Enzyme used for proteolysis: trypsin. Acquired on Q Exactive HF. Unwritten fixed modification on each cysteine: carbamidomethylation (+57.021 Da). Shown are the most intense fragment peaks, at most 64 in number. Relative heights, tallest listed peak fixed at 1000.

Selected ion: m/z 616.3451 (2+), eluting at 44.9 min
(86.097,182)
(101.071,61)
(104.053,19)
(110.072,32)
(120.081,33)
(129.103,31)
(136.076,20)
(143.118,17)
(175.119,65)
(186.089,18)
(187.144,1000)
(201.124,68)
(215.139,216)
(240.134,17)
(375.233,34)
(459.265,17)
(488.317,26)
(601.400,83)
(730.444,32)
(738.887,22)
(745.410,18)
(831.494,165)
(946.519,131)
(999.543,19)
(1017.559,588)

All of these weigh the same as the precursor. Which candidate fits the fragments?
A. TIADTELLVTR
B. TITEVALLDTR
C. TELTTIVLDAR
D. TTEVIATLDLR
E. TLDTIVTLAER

A fits best. b and y ion matches: 9 for A, 3 for B, 1 for C, 1 for D and 3 for E.

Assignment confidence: fairly confident, 90%
Marked peaks:
a_2+ 187.14
y_9+ 1017.56
b_2+ 215.14
imm L/I 86.10
y_7+ 831.49
y_8+ 946.52
y_5+ 601.40
int. VT 201.12
y_1+ 175.12
y_3+ 375.23
y_6+ 730.44
y_4+ 488.32
y_9-H2O+ 999.54